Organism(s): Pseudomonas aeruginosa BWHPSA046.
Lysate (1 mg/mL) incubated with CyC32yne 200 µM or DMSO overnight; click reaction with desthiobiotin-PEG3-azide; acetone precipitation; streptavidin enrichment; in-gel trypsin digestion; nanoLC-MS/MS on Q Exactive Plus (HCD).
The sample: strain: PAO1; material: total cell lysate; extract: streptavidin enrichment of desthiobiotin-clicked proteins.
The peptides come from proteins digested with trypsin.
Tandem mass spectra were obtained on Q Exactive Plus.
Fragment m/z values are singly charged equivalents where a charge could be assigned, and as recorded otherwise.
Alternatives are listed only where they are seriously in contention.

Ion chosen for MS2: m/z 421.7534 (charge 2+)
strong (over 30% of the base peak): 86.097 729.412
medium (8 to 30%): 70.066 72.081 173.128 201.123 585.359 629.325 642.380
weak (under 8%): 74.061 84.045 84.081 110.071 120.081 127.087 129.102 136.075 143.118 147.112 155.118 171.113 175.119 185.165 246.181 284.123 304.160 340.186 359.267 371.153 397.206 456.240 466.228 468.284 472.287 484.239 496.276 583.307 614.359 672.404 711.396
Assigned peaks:
ion	m/z
y1	147.112
y2	246.181
y3	359.267
y5	585.359
y6	642.380
y7	729.412
b2	201.123
b5	484.239
y1-H2O	129.102
y7-H2O	711.396
b5-H2O	466.228
a2	173.128
a5	456.240
GPE internal	284.123
PEL internal	340.186
SGPE internal	371.153
GPEL internal	397.206
immonium P	70.066
immonium V	72.081
immonium E-H2O	84.045
immonium K-NH3	84.081
immonium L/I	86.097
Rank 1: LSGPELVK
Probability: 99%
Lower-ranked matches: none
Modified residues: none | Chemical formula: C38H67N9O12 | Theoretical neutral mass: 841.4909 Da | Mass error: +1.6 ppm | Bond coverage: 6 of 7 | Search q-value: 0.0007 | Neutral mass: 841.492 Da